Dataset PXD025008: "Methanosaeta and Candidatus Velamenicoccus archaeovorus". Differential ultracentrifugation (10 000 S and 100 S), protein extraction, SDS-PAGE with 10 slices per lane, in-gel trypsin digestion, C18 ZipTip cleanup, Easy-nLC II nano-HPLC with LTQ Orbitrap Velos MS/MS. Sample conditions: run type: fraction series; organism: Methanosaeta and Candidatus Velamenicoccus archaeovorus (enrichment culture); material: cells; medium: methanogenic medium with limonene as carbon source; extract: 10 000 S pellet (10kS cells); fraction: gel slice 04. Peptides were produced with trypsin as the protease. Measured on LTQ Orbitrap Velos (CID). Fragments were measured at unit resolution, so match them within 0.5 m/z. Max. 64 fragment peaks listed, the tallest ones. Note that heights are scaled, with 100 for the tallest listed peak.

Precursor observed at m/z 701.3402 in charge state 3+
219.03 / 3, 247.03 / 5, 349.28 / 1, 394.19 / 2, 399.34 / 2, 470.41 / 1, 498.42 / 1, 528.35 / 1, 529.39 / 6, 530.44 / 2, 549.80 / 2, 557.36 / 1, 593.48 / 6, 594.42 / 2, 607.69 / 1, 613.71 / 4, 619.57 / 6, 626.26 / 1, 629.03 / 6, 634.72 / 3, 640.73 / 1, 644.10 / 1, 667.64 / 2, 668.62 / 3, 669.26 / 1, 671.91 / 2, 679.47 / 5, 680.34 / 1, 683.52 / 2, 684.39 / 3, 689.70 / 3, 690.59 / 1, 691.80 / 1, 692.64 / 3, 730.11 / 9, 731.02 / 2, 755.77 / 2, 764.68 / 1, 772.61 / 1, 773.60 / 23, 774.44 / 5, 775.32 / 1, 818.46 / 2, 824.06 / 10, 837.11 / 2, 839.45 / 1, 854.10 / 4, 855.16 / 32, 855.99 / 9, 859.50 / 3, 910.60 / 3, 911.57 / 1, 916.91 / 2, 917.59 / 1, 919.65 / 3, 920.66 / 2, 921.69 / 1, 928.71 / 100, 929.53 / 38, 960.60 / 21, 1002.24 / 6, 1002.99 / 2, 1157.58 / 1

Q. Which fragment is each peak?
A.
y_9: 910.60
y_12(2+): 593.48
y_13(2+): 629.03
y_14(2+): 679.47
y_15(2+): 730.11
y_16(2+): 773.60
y_17(2+): 855.16
y_18(2+): 928.71
y_19(2+): 1002.24
b_2: 247.03
a_2: 219.03
y_9 M+1: 911.57

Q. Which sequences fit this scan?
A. VFFYSTTAGAFGANAEGHVR
Probability: 0.99

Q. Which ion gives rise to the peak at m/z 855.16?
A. The annotation at m/z 855.16 is y_17(2+), which stands for the last 17 residues (YSTTAGAFGANAEGHVR), charge 2+.

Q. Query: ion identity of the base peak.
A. Peak at m/z 928.71, assigned y_18(2+): the last 18 residues (FYSTTAGAFGANAEGHVR), charge 2+.

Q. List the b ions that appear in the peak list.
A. b2.